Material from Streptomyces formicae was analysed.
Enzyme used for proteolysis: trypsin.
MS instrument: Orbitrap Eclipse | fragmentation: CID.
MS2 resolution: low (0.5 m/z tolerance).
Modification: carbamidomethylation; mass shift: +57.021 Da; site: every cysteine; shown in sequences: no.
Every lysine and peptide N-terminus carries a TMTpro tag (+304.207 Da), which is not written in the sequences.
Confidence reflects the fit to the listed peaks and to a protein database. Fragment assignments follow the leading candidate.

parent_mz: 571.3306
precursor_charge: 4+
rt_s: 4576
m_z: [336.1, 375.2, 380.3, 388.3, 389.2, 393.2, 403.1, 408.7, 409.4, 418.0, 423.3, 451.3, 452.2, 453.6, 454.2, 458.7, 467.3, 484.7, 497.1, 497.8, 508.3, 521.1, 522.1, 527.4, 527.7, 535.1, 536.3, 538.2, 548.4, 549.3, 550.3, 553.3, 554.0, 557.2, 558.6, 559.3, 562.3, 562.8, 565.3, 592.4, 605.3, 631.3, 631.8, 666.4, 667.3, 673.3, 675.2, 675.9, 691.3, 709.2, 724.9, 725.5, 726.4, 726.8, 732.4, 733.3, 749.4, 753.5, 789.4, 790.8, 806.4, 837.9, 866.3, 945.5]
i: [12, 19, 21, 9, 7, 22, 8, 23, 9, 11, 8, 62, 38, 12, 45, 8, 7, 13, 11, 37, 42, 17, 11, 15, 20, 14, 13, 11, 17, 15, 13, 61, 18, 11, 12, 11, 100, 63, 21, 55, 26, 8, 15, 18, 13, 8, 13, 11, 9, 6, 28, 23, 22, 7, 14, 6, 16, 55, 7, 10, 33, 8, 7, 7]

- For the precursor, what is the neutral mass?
  With 1.00728 as the proton mass, (m/z − 1.00728) × 4 = 2281.293 Da.

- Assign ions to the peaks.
  418.0,y6^2
451.3,y1
508.3,y2
562.3,b7^2
666.4,y11^2 or b9-H2O^2
675.2,b3 or b9^2
724.9,b10^2
753.5,b11^2
837.9,b13^2

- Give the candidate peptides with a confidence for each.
  1. VDRFEDGLIVGPATGK, probability 0.99